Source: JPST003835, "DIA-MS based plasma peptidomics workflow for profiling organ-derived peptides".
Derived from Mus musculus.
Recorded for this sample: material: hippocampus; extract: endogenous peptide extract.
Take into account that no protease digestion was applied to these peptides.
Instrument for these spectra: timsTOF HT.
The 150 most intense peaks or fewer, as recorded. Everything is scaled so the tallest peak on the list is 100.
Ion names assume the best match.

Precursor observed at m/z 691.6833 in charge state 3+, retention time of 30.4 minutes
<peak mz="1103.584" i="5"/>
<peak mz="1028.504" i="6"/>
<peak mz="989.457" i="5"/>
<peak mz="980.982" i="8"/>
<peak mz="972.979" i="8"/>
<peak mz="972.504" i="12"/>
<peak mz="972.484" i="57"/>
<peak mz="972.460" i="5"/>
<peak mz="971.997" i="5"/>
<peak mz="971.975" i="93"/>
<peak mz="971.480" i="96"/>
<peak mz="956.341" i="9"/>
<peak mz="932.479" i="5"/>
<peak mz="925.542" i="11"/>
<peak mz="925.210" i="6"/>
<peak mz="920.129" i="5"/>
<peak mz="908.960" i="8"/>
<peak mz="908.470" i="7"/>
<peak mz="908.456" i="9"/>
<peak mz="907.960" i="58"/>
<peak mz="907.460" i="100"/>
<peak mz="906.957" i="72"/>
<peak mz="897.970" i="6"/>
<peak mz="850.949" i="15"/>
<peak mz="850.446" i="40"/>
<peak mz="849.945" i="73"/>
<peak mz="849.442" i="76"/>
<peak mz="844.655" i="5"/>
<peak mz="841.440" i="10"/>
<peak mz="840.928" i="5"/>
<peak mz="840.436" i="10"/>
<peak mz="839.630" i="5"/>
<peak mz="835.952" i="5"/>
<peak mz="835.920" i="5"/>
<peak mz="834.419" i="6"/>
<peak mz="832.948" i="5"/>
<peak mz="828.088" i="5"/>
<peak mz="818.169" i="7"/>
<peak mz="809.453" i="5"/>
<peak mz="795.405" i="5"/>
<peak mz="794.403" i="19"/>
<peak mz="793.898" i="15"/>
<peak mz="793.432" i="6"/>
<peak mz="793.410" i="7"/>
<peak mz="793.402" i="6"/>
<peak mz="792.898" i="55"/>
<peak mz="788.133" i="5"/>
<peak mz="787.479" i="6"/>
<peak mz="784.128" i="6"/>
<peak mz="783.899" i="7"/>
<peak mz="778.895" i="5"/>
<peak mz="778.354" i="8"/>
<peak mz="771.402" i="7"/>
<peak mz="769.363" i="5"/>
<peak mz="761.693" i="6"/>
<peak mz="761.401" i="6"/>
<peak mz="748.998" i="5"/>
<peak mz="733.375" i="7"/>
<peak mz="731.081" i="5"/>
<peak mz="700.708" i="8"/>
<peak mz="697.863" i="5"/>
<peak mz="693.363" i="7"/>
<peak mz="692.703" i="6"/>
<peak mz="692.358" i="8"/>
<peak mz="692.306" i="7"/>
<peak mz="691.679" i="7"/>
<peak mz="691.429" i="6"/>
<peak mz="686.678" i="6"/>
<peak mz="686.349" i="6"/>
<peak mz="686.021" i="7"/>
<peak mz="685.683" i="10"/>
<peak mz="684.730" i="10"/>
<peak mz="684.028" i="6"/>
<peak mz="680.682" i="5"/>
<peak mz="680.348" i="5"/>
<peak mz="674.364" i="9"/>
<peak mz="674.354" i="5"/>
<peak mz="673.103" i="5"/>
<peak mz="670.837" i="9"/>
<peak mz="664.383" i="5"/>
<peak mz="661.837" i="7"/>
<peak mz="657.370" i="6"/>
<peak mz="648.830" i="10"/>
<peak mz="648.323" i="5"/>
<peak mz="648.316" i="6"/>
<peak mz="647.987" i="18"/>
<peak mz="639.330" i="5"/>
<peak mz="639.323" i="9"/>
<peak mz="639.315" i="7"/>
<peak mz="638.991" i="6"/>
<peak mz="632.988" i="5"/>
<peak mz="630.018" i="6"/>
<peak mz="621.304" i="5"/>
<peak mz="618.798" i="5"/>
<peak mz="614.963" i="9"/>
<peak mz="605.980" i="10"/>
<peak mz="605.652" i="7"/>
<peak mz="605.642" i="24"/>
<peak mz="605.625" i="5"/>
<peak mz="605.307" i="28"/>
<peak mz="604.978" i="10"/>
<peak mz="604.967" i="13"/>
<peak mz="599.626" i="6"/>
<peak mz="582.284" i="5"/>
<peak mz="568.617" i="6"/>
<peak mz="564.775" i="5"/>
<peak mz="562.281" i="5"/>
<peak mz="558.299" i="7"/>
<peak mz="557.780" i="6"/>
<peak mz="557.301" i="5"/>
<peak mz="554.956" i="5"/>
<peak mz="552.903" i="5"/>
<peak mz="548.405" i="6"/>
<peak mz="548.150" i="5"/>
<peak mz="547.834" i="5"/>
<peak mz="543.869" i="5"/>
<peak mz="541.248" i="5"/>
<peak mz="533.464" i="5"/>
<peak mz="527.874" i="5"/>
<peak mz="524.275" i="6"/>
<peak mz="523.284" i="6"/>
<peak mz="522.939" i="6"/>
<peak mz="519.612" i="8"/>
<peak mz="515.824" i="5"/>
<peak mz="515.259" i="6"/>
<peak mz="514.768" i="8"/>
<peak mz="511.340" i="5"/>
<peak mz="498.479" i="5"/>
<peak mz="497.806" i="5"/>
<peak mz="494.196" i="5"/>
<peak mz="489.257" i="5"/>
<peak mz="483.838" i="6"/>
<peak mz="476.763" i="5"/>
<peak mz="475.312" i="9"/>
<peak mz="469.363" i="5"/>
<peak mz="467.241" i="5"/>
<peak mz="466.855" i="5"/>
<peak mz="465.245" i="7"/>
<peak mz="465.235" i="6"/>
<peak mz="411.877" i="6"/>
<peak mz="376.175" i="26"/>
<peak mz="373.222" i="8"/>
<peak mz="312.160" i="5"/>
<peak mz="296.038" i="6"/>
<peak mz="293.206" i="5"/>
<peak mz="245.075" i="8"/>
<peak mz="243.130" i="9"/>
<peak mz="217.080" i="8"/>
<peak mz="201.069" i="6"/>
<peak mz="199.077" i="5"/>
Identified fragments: y3 +DEL = 376.175, y4 +L = 489.257, y6 +PF = 733.375, y7 +T = 834.419, y8 +H = 971.480, y9 +G = 1028.504, b7 = 674.364, b8 +S = 761.401, b10 +GN = 932.479, b11 2+ +L = 523.284, b14 2+ +GHT = 670.837, b16 2+ +PF = 792.898, b17 2+ +L = 849.442, b18 2+ +D = 906.957, y2-H2O = 243.130, y10-H2O 2+ = 562.281, b5-NH3 = 515.259, b11-NH3 2+ = 514.768, b14-H2O 2+ = 661.837, b16-H2O 2+ = 783.899, b17-H2O 2+ = 840.436, prec-H2O 3+ = 685.683, prec-H2O 3+ 13C = 686.021, prec-H2O 3+ 13C2 = 686.349, prec-H2O 3+ 13C3 = 686.678, b16 2+ 13C = 793.402, b17 2+ 13C = 849.945, b17 2+ 13C2 = 850.446, b17 2+ 13C3 = 850.949, b18 2+ 13C = 907.460, b18 2+ 13C2 = 907.960, b18 2+ 13C3 = 908.456, b18 2+ 13C3 = 908.470
Sequences that fit:
1. GKKSMAASGNLGHTPFLDEL 0.99
Formula: C90H145N25O29S | Monoisotopic mass: 2072.0361 Da | Matched intensity: 45% | Protein: Cytochrome b-c1 complex subunit 2, mitochondrial (Uqcrc2, Q9DB77)